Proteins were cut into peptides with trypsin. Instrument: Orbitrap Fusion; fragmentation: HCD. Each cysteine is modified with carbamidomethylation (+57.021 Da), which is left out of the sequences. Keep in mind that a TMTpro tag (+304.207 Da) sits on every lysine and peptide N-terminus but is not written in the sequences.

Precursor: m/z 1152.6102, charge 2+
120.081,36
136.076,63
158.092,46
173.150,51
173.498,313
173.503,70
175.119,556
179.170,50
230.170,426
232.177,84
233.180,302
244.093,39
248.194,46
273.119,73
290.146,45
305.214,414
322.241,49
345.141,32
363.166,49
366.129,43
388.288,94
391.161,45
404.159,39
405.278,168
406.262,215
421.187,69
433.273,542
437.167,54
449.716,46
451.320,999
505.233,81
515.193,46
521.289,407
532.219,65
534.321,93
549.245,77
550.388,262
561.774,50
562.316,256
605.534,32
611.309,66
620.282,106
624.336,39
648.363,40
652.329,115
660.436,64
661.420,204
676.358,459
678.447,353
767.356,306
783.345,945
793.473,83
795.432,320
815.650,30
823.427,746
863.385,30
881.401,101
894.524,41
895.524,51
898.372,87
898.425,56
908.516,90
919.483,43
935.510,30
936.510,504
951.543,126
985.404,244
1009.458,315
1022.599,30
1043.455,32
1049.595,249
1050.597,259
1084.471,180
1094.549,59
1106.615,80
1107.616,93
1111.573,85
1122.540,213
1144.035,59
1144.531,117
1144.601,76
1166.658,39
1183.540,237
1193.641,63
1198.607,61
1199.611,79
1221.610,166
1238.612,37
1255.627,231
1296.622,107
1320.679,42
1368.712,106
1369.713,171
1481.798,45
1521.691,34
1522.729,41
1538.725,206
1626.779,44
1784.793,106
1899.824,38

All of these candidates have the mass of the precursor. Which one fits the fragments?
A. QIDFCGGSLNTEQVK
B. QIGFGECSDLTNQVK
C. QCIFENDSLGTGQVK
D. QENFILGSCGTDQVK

D, i.e. QENFILGSCGTDQVK.

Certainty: confident, 99%
Fragment ions: imm. F at 120.08, cleaved tag at 305.21, internal-TDQ at 345.14, internal-ENF at 391.16, a1 at 405.28, b1 at 433.27, y1 at 451.32, a2 at 534.32, y2 at 550.39, b2 at 562.32, a3 at 648.36, y3-H2O at 660.44, y3-NH3 at 661.42, b3 at 676.36, y3 at 678.45, y4 at 793.47, a4 at 795.43, b4 at 823.43, y5 at 894.52, a5 at 908.52, b5-NH3 at 919.48, b5 at 936.51, y6 at 951.54, b6 at 1049.60, b6+i at 1050.60, y7-NH3 at 1094.55, b7 at 1106.62, b7+i at 1107.62, y7 at 1111.57, b8 at 1193.64, y8 at 1198.61, y8+i at 1199.61, y9 at 1255.63, y10 at 1368.71, y10+i at 1369.71, y11 at 1481.80, b12 at 1626.78
Apparently also in the isolation window: TDMDNQIVVSDYAQMDR, charge 2, m/z 1153.04; its peaks: y1 at 175.12, y2 at 290.15, y3 at 421.19, b2 at 521.29, y4 at 549.25, y5 at 620.28, b3 at 652.33, b4 at 767.36, y6 at 783.35, b5 at 881.40, y7 at 898.37, y8 at 985.40, b6 at 1009.46, y9 at 1084.47, b7 at 1122.54, y10 at 1183.54, b8 at 1221.61, y11 at 1296.62, b9 at 1320.68, b11 at 1522.73, y13 at 1538.73, y15 at 1784.79, y16 at 1899.82